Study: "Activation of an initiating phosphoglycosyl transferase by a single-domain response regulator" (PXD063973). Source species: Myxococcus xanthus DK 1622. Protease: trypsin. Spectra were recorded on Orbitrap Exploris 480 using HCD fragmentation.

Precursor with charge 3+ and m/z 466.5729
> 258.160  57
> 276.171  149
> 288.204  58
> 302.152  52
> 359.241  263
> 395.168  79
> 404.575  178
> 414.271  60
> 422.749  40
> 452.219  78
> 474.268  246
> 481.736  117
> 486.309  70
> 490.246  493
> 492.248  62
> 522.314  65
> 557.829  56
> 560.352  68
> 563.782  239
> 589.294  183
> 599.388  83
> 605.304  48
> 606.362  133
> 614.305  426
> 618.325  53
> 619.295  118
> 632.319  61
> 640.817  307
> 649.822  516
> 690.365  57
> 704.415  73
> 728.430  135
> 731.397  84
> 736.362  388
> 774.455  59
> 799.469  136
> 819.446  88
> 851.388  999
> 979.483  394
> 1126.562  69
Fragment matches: 288.204: y(2), 359.241: y(3), 474.268: y(4), 589.294: y(5), 736.362: y(6), 851.388: y(7), 979.483: y(8), 490.246: y(8)++, 1126.562: y(9), 563.782: y(9)++, 614.305: y(10)++, 649.822: y(11)++, 481.736: y(8)-NH3++, 605.304: y(10)-H2O++, 640.817: y(11)-H2O++, 276.171: internal FK, 492.248: internal TFKD
Possible identities:
1) VATFKDFDDAIR (confidence 99%)
Calculated mass: 1396.6987 Da; Intensity explained: 72%; Bond coverage: 10 of 11; Taxon: Myxococcus xanthus; Peptide ends: one end was not made by the enzyme; Order not shown by the fragments: I11-R12